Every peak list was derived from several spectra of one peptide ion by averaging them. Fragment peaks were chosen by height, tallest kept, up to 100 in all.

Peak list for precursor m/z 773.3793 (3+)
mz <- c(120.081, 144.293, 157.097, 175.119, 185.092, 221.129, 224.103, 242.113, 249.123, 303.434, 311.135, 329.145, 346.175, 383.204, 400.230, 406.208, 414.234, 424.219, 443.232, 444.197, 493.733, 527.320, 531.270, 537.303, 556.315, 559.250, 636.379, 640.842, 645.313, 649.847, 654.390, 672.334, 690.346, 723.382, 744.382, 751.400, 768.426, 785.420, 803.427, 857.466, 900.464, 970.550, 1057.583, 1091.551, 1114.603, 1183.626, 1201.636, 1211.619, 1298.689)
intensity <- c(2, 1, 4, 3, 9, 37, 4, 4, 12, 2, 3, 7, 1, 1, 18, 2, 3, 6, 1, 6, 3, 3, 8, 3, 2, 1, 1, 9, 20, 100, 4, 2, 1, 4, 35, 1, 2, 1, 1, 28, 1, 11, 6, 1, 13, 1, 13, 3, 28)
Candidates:
1. TFPSGSLIVN(+0.98)MPQRWNQDVQ 35%
2. TFPSGSLIVNMPQRWN(+0.98)QDVQ 20%
Same sequence; the site is what is uncertain.
Peaks accounted for (top candidate): 120.081: immonium F, 221.129: a2, 249.123: b2, 346.175: b3, 559.250: b6-H2O, 672.334: b7-H2O, 690.346: b7, 785.420: b8-H2O, 803.427: b8

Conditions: Taxon: Escherichia coli. Fragmentation | HCD.